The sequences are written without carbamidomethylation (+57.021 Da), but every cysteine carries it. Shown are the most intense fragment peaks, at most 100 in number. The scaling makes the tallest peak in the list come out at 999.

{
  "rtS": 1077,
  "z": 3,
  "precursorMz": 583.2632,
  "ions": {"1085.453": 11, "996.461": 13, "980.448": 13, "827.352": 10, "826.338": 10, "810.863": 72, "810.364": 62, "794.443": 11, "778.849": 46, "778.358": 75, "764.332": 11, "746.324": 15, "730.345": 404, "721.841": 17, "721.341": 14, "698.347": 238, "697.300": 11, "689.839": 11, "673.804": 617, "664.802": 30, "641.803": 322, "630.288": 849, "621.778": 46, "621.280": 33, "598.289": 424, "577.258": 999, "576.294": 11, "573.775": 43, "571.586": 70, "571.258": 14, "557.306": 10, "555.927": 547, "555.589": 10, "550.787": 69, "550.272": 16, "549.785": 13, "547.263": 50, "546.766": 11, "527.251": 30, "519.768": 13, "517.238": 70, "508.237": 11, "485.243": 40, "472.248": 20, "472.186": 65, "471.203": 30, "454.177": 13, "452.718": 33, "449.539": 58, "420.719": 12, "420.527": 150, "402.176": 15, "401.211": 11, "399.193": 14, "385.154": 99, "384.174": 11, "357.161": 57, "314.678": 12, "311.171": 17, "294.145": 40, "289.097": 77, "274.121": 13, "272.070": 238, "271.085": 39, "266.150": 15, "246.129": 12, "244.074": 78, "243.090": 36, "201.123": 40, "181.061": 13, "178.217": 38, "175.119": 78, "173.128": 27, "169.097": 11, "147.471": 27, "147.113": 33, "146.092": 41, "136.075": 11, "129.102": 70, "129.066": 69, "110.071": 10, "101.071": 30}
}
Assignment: QCLSPEEM(+15.99)ERAPER [confident, 99%]
Modifications: oxidation on M8; Calculated mass: 1746.7665 Da; Error: +0.7 ppm; Explained intensity: 76%; Bonds covered: 10 of 13; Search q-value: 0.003; Neutral mass: 1746.768 Da
Peaks accounted for: 101.071 (a1); 169.097 (int(AP)); 173.128 (int(LS-CO)); 175.119 (y1); 201.123 (int(LS)); 246.129 (int(CL-CO)); 271.085 (b2-H2O); 272.070 (b2-NH3); 274.121 (int(CL)); 289.097 (b2); 314.678 (y5 2+); 384.174 (b3-H2O); 385.154 (b3-NH3); 401.211 (y3); 402.176 (b3); 420.719 (y7-CH4SO 2+); 449.539 (y11 3+); 452.718 (y7 2+); 471.203 (b4-H2O); 472.186 (b4-NH3); 472.248 (y4); 485.243 (y8-CH4SO 2+); 508.237 (y8-H2O 2+); 517.238 (y8 2+); 577.258 (precursor-H2O 3+); 598.289 (y10-CH4SO 2+); 621.280 (y10-H2O 2+); 621.778 (y10-NH3 2+); 630.288 (y10 2+); 641.803 (y11-CH4SO 2+); 664.802 (y11-H2O 2+); 673.804 (y11 2+); 697.300 (b6-H2O); 698.347 (y12-CH4SO 2+); 721.341 (y12-H2O 2+); 721.841 (y12-NH3 2+); 730.345 (y12 2+); 778.358 (y13-CH4SO 2+); 778.849 (y13-CH4SO 2+ isotope); 810.364 (y13 2+); 810.863 (y13 2+ isotope); 826.338 (b7-H2O); 827.352 (b7-H2O isotope)

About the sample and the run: The sample: run type: standard; material: synthetic tryptic peptide pool. Setup: Orbitrap Fusion ETD, HCD. No biological sample was used; the peptides were synthesised.